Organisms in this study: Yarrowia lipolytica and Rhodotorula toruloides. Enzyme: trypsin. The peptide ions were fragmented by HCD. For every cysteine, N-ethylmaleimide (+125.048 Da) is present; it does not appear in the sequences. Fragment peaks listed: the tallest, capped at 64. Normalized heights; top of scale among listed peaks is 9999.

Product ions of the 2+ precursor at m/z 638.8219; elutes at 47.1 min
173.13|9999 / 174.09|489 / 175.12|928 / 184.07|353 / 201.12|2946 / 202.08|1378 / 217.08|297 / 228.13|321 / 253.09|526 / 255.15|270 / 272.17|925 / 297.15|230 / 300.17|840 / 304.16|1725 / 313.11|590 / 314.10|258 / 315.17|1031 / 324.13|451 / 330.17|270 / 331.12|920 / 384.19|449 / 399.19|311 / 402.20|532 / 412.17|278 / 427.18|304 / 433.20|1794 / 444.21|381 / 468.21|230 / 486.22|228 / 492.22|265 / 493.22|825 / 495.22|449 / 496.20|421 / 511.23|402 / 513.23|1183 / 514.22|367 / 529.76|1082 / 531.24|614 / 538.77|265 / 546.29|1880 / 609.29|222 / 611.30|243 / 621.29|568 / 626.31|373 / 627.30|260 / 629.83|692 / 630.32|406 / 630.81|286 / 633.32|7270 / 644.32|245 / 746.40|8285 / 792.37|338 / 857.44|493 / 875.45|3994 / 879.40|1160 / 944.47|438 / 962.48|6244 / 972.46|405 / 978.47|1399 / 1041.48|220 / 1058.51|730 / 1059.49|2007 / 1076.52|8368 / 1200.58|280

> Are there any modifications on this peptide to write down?
No, nothing to report.

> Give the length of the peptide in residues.
The peptide is 11 residues long.

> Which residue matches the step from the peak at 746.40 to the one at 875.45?
The distance between the peaks is 129.05, which fits the residue mass of glutamate (E), 129.04.

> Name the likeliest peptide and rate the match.
SLNSELSIEER
Confidence: 99%
Close rivals: none found

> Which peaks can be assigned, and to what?
a2 = 173.13, internal NS-CO = 174.09, y1 = 175.12, internal NS-H2O = 184.07, b2 = 201.12, internal NS = 202.08, internal SE = 217.08, internal LN = 228.13, b3-H2O = 297.15, y2 = 304.16, internal NSE-H2O = 313.11, b3 = 315.17, internal SEL = 330.17, internal NSE = 331.12, b4-H2O = 384.19, b4 = 402.20, y3 = 433.20, internal LNSE = 444.21, b5-H2O = 513.23, b5-NH3 = 514.22, y9-H2O 2+ = 529.76, b5 = 531.24, y9 2+ = 538.77, y4 = 546.29, b6-H2O = 626.31, b6-NH3 = 627.30, y5 = 633.32, b6 = 644.32, y6 = 746.40, y7-H2O = 857.44, y7 = 875.45, y8-H2O = 944.47, y8 = 962.48, y9-H2O = 1058.51, y9-NH3 = 1059.49, y9 = 1076.52